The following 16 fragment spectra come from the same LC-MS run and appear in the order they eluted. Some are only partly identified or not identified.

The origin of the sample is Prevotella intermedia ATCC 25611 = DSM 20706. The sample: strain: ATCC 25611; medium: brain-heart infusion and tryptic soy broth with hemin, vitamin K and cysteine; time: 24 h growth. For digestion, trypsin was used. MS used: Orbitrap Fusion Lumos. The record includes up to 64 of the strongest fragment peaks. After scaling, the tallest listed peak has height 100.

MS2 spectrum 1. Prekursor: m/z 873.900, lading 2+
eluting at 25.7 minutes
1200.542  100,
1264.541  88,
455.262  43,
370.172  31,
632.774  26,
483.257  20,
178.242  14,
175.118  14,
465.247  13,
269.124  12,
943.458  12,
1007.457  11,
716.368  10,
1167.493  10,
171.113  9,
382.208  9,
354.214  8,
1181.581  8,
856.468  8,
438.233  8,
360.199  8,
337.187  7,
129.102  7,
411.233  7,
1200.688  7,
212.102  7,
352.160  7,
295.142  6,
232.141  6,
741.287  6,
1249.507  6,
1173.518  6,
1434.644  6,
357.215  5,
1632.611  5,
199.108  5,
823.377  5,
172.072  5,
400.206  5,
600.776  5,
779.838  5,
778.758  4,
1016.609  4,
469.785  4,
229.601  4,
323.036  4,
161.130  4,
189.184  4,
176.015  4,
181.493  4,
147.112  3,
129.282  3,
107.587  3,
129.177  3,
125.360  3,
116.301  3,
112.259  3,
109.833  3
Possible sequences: {"TPNGLPC[+57.0215]GSM[+15.9949]GPTTANR": "99%"}
PTMs: carbamidomethylation on C7 and oxidation on M10
Monoisotopic mass: 1745.7825 Da
Measured neutral mass: 1745.785 Da
Ions assigned: y1 +R (175.12); y3 +AN (360.20); y7 (716.37); y10 +GSM[+15.9949] (1007.46); y11 +C[+57.0215] (1167.49); y12 +P (1264.54); y12^2 (632.77); y14 +GL (1434.64); y16^2 +PN (823.38); b2 +TP (199.11); b4 +NG (370.17); b5 +L (483.26); y10-CH4SO (943.46); y12-CH4SO (1200.54); y12-CH4SO^2 (600.78); b3-H2O (295.14); b4-H2O (352.16); b5-H2O (465.25); a2 (171.11); a5 (455.26); internal NG (172.07); internal PN (212.10); internal PNG (269.12); internal PNGL (382.21)

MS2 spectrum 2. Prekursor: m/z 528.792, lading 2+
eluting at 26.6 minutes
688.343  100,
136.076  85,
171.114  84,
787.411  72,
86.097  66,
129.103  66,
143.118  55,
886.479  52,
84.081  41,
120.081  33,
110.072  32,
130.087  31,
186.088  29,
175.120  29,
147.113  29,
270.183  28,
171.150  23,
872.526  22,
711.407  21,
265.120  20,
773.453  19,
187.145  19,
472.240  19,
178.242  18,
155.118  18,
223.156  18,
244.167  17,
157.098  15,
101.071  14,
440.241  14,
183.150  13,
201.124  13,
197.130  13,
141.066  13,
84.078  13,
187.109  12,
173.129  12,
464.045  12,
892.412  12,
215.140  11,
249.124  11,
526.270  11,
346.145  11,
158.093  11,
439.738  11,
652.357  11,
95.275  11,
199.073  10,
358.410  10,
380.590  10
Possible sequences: {"AVVVGNDNLR": "90%"}
PTMs: none
Monoisotopic mass: 1055.5724 Da
Protein's organism: Prevotella intermedia
Measured neutral mass: 1055.569 Da
Ions assigned: y1 +R (175.12); y6 (688.34); y7 +V (787.41); y8 +V (886.48); b2 +AV (171.11); b3 +V (270.18); y1-NH3 (158.09); a2 (143.12); Imm-L/I (86.10)

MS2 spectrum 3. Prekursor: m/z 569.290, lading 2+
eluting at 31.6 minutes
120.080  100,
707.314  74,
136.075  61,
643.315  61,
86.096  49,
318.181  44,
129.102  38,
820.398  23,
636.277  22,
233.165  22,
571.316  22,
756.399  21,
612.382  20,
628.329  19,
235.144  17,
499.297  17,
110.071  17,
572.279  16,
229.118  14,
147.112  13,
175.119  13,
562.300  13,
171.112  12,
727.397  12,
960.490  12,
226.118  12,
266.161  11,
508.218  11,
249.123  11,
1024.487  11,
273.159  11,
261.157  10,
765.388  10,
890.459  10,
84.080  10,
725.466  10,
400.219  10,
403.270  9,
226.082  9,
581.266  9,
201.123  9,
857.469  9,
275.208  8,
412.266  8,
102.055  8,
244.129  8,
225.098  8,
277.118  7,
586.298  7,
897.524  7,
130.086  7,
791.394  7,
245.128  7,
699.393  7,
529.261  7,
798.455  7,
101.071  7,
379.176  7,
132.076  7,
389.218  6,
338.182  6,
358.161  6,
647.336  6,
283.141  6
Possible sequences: {"LGFIAQEM[+15.9949]GR": "99%"}
PTMs: oxidation on M8
Monoisotopic mass: 1136.5648 Da
Measured neutral mass: 1136.565 Da
Ions assigned: y1 +R (175.12); y3 +M[+15.9949]G (379.18); y4 +E (508.22); y5 +Q (636.28); y6 +A (707.31); y7 +I (820.40); y9 +GF (1024.49); b2 +LG (171.11); b3 +F (318.18); y5-CH4SO (572.28); y6-CH4SO (643.32); y7-CH4SO (756.40); y9-CH4SO (960.49); internal GFIA (389.22); Imm-L/I (86.10); Imm-Q (101.07); Imm-E (102.06); Imm-F (120.08)

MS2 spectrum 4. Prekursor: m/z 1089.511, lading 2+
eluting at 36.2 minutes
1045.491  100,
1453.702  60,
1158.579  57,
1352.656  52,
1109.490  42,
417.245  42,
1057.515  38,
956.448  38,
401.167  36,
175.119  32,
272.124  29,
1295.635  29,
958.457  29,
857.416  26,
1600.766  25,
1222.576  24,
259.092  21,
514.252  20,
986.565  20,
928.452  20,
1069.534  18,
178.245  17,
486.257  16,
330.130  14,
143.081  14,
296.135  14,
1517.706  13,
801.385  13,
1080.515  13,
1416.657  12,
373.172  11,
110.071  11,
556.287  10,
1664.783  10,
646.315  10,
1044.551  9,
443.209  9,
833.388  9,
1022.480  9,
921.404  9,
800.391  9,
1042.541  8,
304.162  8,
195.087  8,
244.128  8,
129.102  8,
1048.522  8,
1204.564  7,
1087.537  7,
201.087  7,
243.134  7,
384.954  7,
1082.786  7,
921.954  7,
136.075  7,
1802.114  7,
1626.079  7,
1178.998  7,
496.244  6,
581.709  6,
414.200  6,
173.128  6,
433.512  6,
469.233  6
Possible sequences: {"AAEELFTGHISTGAM[+15.9949]NDLER": "50%", "AAEEIFTGHISTGAM[+15.9949]NDLER": "50%"}
Leucine and isoleucine cannot be told apart here.
Measured neutral mass: 2177.007 Da
Ions assigned, assuming the first: y1 +R (175.12); y2 +E (304.16); y3 +L (417.25); y5 +ND (646.32); y8 +GAM[+15.9949] (921.40); y10 +ST (1109.49); y11 +I (1222.58); y13 +GH (1416.66); y14 +T (1517.71); y15 +F (1664.78); b2 +AA (143.08); b3 +E (272.12); b4 +E (401.17); b5 +L (514.25); b9 (956.45); b10 +I (1069.53); y7-CH4SO (800.39); y8-CH4SO (857.42); y9-CH4SO (958.46); y10-CH4SO (1045.49); y11-CH4SO (1158.58); y11-H2O (1204.56); y12-CH4SO (1295.64); y13-CH4SO (1352.66); y14-CH4SO (1453.70); y15-CH4SO (1600.77); b5-H2O (496.24); b8-H2O (801.39); a3 (244.13); a4 (373.17); a5 (486.26); a9 (928.45); precursor-CH4SO^2 (1057.52); precursor-H2O^2 (1080.52); internal GH (195.09); internal AE (201.09); internal EL (243.13); internal EE (259.09); internal TGH (296.14); internal AEE (330.13); Imm-H (110.07)

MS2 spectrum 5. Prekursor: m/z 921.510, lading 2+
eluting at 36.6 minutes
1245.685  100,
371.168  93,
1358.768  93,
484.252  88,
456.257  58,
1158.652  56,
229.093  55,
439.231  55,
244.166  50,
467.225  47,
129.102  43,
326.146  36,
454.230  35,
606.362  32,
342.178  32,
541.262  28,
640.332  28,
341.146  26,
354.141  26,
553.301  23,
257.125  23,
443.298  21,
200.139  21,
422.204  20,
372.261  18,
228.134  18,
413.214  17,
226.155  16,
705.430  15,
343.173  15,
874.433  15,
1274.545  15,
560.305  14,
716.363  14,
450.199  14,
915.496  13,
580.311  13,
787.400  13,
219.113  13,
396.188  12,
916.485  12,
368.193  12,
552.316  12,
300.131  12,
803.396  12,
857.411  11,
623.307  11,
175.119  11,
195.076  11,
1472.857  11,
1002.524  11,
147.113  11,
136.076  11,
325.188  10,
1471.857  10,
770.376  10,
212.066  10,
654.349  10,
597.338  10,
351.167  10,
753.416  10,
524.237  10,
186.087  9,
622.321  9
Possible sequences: {"AANNIISPENLVYAKPK": "99%"}
PTMs: none
Monoisotopic mass: 1841.0047 Da
Measured neutral mass: 1841.005 Da
Ions assigned: y1 +K (147.11); y2 +P (244.17); y3 +K (372.26); y4 +A (443.30); y5 +Y (606.36); y6 +V (705.43); y10 (1158.65); y11 +S (1245.69); y12 +I (1358.77); y13 +I (1471.86); b3 +AAN (257.13); b4 +N (371.17); b5 +I (484.25); b6 +I (597.34); y1-H2O (129.10); y2-H2O (226.16); b4-NH3 (354.14); b5-NH3 (467.23); b6-NH3 (580.31); a4 (343.17); a5 (456.26); internal AN (186.09); internal AK (200.14); internal NI (228.13); internal NN (229.09); internal ANN (300.13); internal PEN (341.15); internal NNI (342.18); internal ANNI (413.21); internal PENL (454.23); internal PENLV (553.30); internal PENLVY (716.36); Imm-Y (136.08); y13 isotope (1472.86)

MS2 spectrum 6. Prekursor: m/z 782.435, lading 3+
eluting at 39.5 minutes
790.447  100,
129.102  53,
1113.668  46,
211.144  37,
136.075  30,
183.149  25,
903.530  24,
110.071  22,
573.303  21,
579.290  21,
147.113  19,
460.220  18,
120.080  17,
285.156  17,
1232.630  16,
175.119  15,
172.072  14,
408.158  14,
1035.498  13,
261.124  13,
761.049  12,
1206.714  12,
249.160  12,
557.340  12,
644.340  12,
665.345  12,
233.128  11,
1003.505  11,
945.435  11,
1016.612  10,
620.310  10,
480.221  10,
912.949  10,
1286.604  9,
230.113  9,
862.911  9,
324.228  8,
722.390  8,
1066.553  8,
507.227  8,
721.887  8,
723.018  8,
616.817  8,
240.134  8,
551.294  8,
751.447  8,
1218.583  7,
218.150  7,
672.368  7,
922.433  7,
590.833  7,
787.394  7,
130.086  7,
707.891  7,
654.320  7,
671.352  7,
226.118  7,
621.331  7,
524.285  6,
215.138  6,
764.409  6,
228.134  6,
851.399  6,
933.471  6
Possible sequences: {"NGIKEFKGEASAPIIPSFQIAK": "90%"}
PTMs: none
Monoisotopic mass: 2344.2791 Da
Measured neutral mass: 2344.283 Da
Ions assigned: y1 +K (147.11); y2 +A (218.15); y7 (790.45); y8 +I (903.53); y9 +I (1016.61); y10 +P (1113.67); y10^2 (557.34); b2 +NG (172.07); b3 +I (285.16); b12 (1232.63); b12^2 (616.82); b13^2 +P (665.35); b14^2 +I (721.89); y1-H2O (129.10); y1-NH3 (130.09); b5-H2O (524.29); b6-H2O (671.35); internal ASA (230.11); internal PII (324.23); internal PSFQ (460.22); internal PSFQI (573.30); internal PSFQIA (644.34); Imm-F (120.08); b14^2 isotope (722.39)

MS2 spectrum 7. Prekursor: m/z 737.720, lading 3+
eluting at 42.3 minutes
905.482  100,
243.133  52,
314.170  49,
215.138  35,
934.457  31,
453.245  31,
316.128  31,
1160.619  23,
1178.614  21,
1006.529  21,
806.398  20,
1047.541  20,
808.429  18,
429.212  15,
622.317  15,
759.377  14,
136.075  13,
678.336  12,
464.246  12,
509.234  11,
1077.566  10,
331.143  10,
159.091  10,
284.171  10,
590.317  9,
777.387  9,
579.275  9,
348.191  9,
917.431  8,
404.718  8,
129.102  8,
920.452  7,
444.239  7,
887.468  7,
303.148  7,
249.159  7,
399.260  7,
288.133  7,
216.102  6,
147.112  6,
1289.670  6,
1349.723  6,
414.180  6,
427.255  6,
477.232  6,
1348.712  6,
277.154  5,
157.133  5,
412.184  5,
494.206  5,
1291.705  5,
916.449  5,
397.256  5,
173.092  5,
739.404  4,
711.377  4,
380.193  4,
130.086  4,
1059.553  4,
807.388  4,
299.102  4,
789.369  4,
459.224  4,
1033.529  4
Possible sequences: {"IEAIYLC[+57.0215]GITATPPNAEIHK": "99%"}
PTMs: carbamidomethylation on C7
Monoisotopic mass: 2210.1405 Da
Measured neutral mass: 2210.138 Da
Ions assigned: y1 +K (147.11); y2 +H (284.17); y3 +I (397.26); y6 +NAE (711.38); y7 +P (808.43); y7^2 (404.72); y8 +P (905.48); y8^2 (453.25); y9 +T (1006.53); y10 +A (1077.57); y11 +T (1178.61); y12 +I (1291.71); y13 +G (1348.71); b2 +IE (243.13); b3 +A (314.17); b4 +I (427.26); b5 +Y (590.32); b8 +LC[+57.0215]G (920.45); b9 +I (1033.53); y1-H2O (129.10); y1-NH3 (130.09); y8-H2O (887.47); y8-H2O^2 (444.24); y10-H2O (1059.55); a2 (215.14); a4 (399.26); internal TA (173.09); internal IY-CO (249.16); internal IY (277.15); internal LC[+57.0215]G (331.14); internal AIY (348.19); internal EIH (380.19); internal PNAE (412.18); internal EAIY (477.23); internal YLC[+57.0215]G (494.21); internal PPNAE (509.23); internal PPNAEI (622.32); Imm-Y (136.08); y13 isotope (1349.72)
Probable second peptide in the scan: WELLQQVDTSTR/2 at m/z 738.38, with b2 (316.13); b3 (429.21); y4 (464.25); y5 (579.28); y6 (678.34); y7 (806.40); y8 (934.46); y9 (1047.54); y10 (1160.62); y11 (1289.67)

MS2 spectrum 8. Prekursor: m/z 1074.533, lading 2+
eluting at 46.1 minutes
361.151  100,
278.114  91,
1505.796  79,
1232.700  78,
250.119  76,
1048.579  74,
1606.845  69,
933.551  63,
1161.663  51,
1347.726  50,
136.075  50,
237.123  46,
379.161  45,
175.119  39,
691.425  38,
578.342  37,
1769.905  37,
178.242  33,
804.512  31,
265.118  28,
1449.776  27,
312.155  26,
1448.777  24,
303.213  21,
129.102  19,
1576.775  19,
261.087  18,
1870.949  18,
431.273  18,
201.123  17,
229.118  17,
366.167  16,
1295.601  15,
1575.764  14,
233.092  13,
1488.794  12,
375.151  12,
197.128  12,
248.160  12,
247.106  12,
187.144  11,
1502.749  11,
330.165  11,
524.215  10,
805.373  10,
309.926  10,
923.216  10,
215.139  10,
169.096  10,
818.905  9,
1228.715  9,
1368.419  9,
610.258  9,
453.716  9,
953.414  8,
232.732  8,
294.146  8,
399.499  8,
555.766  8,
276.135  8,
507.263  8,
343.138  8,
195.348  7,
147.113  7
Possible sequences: {"NYTYTGTDAIDEIIFQKR": "50%", "NYTYTGTDAIDEILFQKR": "50%"}
Leucine and isoleucine cannot be told apart here.
Measured neutral mass: 2147.051 Da
Ions assigned, assuming the first: y1 +R (175.12); y2 +K (303.21); y3 +Q (431.27); y4 +F (578.34); y5 +I (691.43); y6 +I (804.51); y7 +E (933.55); y8 +D (1048.58); y9 +I (1161.66); y10 +A (1232.70); y11 +D (1347.73); y12 +T (1448.78); y13 +G (1505.80); y14 +T (1606.85); y15 +Y (1769.91); y16 +T (1870.95); b2 +NY (278.11); b3 +T (379.16); b2-NH3 (261.09); b3-H2O (361.15); b4-H2O (524.22); a2 (250.12); internal ID-CO (201.12); internal ID (229.12); internal YT-CO (237.12); internal YT-H2O (247.11); internal YT (265.12); internal FQ (276.14); internal TYT (366.17); internal TGTD (375.15); Imm-Y (136.08); y12 isotope (1449.78)

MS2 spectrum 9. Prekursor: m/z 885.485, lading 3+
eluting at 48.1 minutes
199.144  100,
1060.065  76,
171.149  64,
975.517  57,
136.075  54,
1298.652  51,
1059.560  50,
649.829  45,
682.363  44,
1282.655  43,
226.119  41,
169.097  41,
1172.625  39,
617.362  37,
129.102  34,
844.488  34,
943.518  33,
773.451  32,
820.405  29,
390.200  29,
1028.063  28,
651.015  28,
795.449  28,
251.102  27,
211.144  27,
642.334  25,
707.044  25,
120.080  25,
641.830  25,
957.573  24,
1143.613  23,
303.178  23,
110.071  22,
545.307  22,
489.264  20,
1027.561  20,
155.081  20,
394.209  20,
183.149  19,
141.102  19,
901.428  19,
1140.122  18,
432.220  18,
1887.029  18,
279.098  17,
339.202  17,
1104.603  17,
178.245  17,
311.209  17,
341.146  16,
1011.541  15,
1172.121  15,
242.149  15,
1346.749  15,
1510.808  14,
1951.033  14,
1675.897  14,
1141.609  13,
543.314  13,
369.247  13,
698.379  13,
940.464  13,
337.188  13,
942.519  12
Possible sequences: {"VVIGPAPAPITEYELM[+15.9949]IAGVKVNEK": "99%"}
PTMs: oxidation on M16
Monoisotopic mass: 2653.4401 Da
Measured neutral mass: 2653.433 Da
Ions assigned: y3 +NEK (390.20); y4 +V (489.26); y5 +K (617.36); y7 +GV (773.45); y8 +A (844.49); y9 +I (957.57); y10 +M[+15.9949] (1104.60); y12 +EL (1346.75); y17^2 (975.52); y19^2 +PA (1059.56); y21^2 +PA (1143.61); y22^2 +G (1172.12); b2 +VV (199.14); b4 +IG (369.25); y1-H2O (129.10); y15-CH4SO (1675.90); y17-CH4SO^2 (943.52); y19-CH4SO^2 (1027.56); y22-CH4SO^2 (1140.12); a2 (171.15); internal GPA (226.12); internal IAG (242.15); internal PAPA (337.19); internal IGPA (339.20); Imm-Y (136.08); y19-CH4SO^2 isotope (1028.06); y19^2 isotope (1060.07); y22^2 isotope (1172.63)

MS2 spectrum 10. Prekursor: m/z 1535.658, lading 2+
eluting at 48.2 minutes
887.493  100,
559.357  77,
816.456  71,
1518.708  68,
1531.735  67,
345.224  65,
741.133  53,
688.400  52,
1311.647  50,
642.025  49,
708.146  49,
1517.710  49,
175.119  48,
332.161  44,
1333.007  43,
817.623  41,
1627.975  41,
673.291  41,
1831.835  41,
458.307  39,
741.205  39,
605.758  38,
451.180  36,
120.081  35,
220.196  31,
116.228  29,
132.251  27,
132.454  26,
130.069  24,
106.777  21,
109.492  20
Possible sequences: {"SPFETFYM[+15.9949]GGDGM[+15.9949]SGYSSSYAQETIGLR": "90%"}
PTMs: oxidation on M8 and oxidation on M13
Monoisotopic mass: 3069.3008 Da
Measured neutral mass: 3069.301 Da
Ions assigned: y1 +R (175.12); y3 +GL (345.22); y4 +I (458.31); y5 +T (559.36); y6 +E (688.40); y7 +Q (816.46); y8 +A (887.49); y12 (1311.65); y14 +GY (1531.74); b3 +SPF (332.16); Imm-F (120.08)

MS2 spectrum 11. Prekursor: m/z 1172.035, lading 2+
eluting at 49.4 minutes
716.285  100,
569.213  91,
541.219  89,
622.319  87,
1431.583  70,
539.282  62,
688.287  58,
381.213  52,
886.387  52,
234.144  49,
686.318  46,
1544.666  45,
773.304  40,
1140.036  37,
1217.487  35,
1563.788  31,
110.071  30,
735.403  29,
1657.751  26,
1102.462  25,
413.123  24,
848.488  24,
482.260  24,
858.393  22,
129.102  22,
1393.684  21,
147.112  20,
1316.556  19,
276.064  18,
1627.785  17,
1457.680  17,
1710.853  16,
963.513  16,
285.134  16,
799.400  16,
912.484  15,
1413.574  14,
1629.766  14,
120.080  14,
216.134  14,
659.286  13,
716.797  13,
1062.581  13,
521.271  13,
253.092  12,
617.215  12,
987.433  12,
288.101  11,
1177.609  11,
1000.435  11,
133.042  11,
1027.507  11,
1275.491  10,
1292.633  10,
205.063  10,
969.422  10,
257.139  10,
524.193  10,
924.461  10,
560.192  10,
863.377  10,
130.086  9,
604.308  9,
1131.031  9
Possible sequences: {"GVC[+57.0215]DHFGLTDDVDLIM[+15.9949]GTFSK": "99%"}
PTMs: carbamidomethylation on C3 and oxidation on M16
Monoisotopic mass: 2342.0559 Da
Measured neutral mass: 2342.055 Da
Ions assigned: y1 +K (147.11); y2 +S (234.14); y3 +F (381.21); y4 +T (482.26); y5 +G (539.28); y6 +M[+15.9949] (686.32); y7 +I (799.40); y8 +L (912.48); y9 +D (1027.51); y13 (1457.68); y15 +GL (1627.79); b5 (569.21); b6 +F (716.29); b7 +G (773.30); b8 +L (886.39); b9 +T (987.43); b10 +D (1102.46); b11 +D (1217.49); b12 +V (1316.56); b13 +D (1431.58); b14 +L (1544.67); b15 +I (1657.75); y1-NH3 (130.09); y2-H2O (216.13); y5-H2O (521.27); y6-CH4SO (622.32); y7-CH4SO (735.40); y8-CH4SO (848.49); y9-CH4SO (963.51); y10-CH4SO (1062.58); y11-CH4SO (1177.61); y12-CH4SO (1292.63); y13-CH4SO (1393.68); y15-CH4SO (1563.79); y16-CH4SO (1710.85); b9-H2O (969.42); b13-H2O (1413.57); a2 (129.10); a5 (541.22); a6 (688.29); a8 (858.39); a15 (1629.77); precursor-CH4SO^2 (1140.04); internal M[+15.9949]G (205.06); internal DH (253.09); internal HF-CO (257.14); internal C[+57.0215]D (276.06); internal HF (285.13); internal C[+57.0215]DH (413.12); internal C[+57.0215]DHF (560.19); Imm-H (110.07); Imm-F (120.08); Imm-C(cam) (133.04)

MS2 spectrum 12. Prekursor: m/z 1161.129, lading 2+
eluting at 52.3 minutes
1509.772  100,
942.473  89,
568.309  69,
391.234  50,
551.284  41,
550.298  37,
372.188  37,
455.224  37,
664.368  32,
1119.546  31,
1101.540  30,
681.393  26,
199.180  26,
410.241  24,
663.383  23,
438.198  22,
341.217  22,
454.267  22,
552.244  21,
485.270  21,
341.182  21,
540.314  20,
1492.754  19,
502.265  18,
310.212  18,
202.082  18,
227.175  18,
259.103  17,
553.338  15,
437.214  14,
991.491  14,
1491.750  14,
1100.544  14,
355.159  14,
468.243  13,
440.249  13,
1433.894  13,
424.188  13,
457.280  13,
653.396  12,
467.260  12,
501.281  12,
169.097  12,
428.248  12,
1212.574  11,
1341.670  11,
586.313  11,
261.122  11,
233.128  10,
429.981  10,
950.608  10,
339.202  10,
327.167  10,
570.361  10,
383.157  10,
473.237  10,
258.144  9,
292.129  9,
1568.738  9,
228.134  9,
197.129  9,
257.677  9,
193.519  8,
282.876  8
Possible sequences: {"IINSGLTIPALQGTPYYQPFK": "90%"}
PTMs: none
Monoisotopic mass: 2320.2467 Da
Measured neutral mass: 2320.243 Da
Ions assigned: y3 +PFK (391.23); y7 (942.47); y9 +GT (1100.54); y11 +LQ (1341.67); y13 +PA (1509.77); b2 +II (227.18); b3 +N (341.22); b4 +S (428.25); b5 +G (485.27); y4-H2O (501.28); y4-NH3 (502.27); y13-H2O (1491.75); y13-NH3 (1492.75); b4-H2O (410.24); b5-H2O (467.26); b5-NH3 (468.24); b7-H2O (681.39); a2 (199.18); a5 (457.28); internal SGL (258.14); internal NSG (259.10); internal INSG (372.19); internal PYY (424.19); internal PYYQ (552.24); internal PALQGT (568.31)

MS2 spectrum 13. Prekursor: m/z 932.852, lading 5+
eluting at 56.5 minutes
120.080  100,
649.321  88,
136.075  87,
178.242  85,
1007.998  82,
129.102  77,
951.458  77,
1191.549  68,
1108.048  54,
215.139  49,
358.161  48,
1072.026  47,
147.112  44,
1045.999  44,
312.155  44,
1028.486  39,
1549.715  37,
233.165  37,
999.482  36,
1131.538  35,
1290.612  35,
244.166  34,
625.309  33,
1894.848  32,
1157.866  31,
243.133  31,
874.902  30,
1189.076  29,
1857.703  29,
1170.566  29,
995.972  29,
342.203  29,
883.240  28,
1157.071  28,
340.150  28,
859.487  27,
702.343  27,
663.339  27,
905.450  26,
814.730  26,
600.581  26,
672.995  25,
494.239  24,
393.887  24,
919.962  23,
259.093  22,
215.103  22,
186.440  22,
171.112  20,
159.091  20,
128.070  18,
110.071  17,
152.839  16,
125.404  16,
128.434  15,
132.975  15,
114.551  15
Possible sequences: {"KIM[+15.9949]QSLEQKHPGESEYLQAVEEVLESIEEVYNQHPEFEK": "90%"}
PTMs: oxidation on M3
Monoisotopic mass: 4659.2327 Da
Measured neutral mass: 4659.224 Da
Ions assigned: y1 +K (147.11); y5 (649.32); y8 +NQH (1028.49); y9 +Y (1191.55); y10 +V (1290.61); y14^2 (874.90); y16^2 +LE (995.97); b16^2 (951.46); b17^2 +L (1008.00); b18^2 +Q (1072.03); b20^2 +AV (1157.07); b21^3 +E (814.73); y1-H2O (129.10); b17-NH3^2 (999.48); internal VEE-H2O (340.15); internal EVL (342.20); internal VEE (358.16); Imm-H (110.07); Imm-F (120.08); Imm-Y (136.08)

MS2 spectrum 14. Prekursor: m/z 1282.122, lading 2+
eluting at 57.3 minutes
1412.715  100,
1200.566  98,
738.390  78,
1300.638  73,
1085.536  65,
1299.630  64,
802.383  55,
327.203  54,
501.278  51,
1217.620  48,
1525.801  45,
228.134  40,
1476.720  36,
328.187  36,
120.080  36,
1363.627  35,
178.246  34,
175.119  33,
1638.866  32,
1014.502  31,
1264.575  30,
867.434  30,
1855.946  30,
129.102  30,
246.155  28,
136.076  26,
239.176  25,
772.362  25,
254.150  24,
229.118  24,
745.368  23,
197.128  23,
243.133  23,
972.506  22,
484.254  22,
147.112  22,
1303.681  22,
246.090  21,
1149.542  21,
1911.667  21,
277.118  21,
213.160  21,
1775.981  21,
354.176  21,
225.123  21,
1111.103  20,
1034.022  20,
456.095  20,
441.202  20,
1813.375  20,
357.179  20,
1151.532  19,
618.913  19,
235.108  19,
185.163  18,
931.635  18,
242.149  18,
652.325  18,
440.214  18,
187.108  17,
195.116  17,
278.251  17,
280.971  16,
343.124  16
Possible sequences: {"VLNMADGC[+57.0215]LLLVDAFEGPM[+15.9949]PQTR": "90%"}
PTMs: carbamidomethylation on C8 and oxidation on M19
Monoisotopic mass: 2562.2281 Da
Measured neutral mass: 2562.229 Da
Ions assigned: y1 +R (175.12); y4 +PQT (501.28); y6 +PM[+15.9949] (745.37); y7 +G (802.38); y10 +AFE (1149.54); y11 +D (1264.58); y12 +V (1363.63); y13 +L (1476.72); b2 +VL (213.16); b3 +N (327.20); y4-NH3 (484.25); y7-CH4SO (738.39); y8-CH4SO (867.43); y9-CH4SO (1014.50); y10-CH4SO (1085.54); y11-CH4SO (1200.57); y12-CH4SO (1299.63); y13-CH4SO (1412.72); y14-CH4SO (1525.80); y17-CH4SO (1855.95); a2 (185.16); internal LVD (328.19); Imm-F (120.08); y12-CH4SO isotope (1300.64)

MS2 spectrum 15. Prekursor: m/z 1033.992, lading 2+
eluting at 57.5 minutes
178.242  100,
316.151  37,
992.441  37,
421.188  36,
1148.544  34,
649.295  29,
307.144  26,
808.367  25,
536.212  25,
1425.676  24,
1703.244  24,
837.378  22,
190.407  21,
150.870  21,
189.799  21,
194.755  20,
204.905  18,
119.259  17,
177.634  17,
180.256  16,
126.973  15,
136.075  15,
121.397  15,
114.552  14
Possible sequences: {"SDIVDLFEGVANGTLDNC[+57.0215]K": "90%"}
PTMs: carbamidomethylation on C18
Monoisotopic mass: 2065.9626 Da
Protein's organism: Prevotella intermedia
Measured neutral mass: 2065.969 Da
Ions assigned: y2 +C[+57.0215]K (307.14); y3 +N (421.19); y4 +D (536.21); y5 +L (649.30); y9 (992.44); y11 +GV (1148.54); b3 +SDI (316.15)

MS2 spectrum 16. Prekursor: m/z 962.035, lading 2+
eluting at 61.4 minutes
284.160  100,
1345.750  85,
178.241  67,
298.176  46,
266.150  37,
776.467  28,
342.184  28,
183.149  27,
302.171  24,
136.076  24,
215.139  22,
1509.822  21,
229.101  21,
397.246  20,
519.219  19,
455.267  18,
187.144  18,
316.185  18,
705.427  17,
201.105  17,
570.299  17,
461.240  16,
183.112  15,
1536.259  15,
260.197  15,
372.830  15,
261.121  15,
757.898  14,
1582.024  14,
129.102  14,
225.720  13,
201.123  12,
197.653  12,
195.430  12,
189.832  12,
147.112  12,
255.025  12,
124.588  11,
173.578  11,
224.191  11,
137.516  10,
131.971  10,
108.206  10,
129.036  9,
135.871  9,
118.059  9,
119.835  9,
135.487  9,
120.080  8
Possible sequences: {"VTTLYPMLIDAGQFLLK": "90%"}
PTMs: none
Monoisotopic mass: 1922.0587 Da
Measured neutral mass: 1922.055 Da
Ions assigned: y1 +K (147.11); y2 +L (260.20); y6 (705.43); y7 +A (776.47); y12 (1345.75); b2 +VT (201.12); b3 +T (302.17); y1-H2O (129.10); b2-H2O (183.11); b3-H2O (284.16); b4-H2O (397.25); internal TTL-H2O (298.18); internal TTL (316.19); internal PML (342.18); internal PMLI (455.27); internal PMLID (570.30); Imm-F (120.08); Imm-Y (136.08)